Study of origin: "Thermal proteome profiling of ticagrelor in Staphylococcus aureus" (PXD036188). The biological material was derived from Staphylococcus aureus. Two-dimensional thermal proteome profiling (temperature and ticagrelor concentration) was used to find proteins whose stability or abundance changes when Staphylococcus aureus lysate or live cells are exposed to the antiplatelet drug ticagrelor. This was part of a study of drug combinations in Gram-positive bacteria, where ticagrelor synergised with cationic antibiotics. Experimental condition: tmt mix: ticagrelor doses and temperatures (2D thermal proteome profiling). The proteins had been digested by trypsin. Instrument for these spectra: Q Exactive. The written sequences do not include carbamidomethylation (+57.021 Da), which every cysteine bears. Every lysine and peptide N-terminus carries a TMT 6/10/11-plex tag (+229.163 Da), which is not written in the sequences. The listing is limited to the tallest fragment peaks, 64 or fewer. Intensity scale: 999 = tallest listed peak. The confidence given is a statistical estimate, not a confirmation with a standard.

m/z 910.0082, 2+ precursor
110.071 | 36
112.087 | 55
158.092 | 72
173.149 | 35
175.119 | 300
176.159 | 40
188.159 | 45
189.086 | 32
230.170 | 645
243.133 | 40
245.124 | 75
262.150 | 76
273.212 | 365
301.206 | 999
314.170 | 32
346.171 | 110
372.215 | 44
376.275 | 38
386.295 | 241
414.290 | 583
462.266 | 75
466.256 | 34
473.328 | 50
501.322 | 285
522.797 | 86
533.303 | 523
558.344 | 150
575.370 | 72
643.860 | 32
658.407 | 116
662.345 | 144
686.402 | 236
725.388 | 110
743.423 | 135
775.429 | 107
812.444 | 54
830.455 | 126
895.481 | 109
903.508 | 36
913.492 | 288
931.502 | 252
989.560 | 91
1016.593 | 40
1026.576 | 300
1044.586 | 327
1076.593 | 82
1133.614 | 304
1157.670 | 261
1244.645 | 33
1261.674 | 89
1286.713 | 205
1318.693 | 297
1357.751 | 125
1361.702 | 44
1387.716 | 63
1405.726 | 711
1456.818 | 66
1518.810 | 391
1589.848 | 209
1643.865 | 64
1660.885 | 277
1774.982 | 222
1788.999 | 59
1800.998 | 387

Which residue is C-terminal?
Arginine (R)

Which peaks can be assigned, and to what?
175.119 y1 +R; 262.150 y2 +S; 462.266 y4 +VT; 533.303 y5 +A; 662.345 y6 +E; 775.429 y7 +I; 989.560 y9 +TL; 1076.593 y10 +S; 1133.614 y11 +G; 1261.674 y12 +Q; 1318.693 y13 +G; 1405.726 y14 +S; 1518.810 y15 +I; 301.206 b1 +A; 414.290 b2 +I; 501.322 b3 +S; 558.344 b4 +G; 686.402 b5 +Q; 743.423 b6 +G; 830.455 b7 +S; 931.502 b8 +T; 1044.586 b9 +L; 1157.670 b10 +I; 1286.713 b11 +E; 1357.751 b12 +A; 1456.818 b13 +V; 158.092 y1-NH3; 245.124 y2-NH3; 346.171 y3-NH3; 1244.645 y12-NH3; 1387.716 y14-H2O; 812.444 b7-H2O; 913.492 b8-H2O; 1026.576 b9-H2O; 273.212 a1; 386.295 a2; 473.328 a3; 658.407 a5; 903.508 a8; 1016.593 a9; 189.086 int. ST; 243.133 int. IE; 314.170 int. IEA; 112.087 imm. R-NH3; 230.170 cleaved tag

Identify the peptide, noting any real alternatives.
AISGQGSTLIEAVTSR
Match confidence: 0.99
Competing matches: none close

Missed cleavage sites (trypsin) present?
No site was missed.

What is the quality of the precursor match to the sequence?
The theoretical m/z is 910.0098, which gives an error of -1.7 ppm.

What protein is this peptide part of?
2-oxoisovalerate dehydrogenase subunit alpha (TMSFP482_14410, A0A5S9C492), residues 230 to 245 (other genes whose proteins hold it: 9).

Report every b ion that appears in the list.
b1, b2, b3, b4, b5, b6, b7, b8, b9, b10, b11, b12 and b13.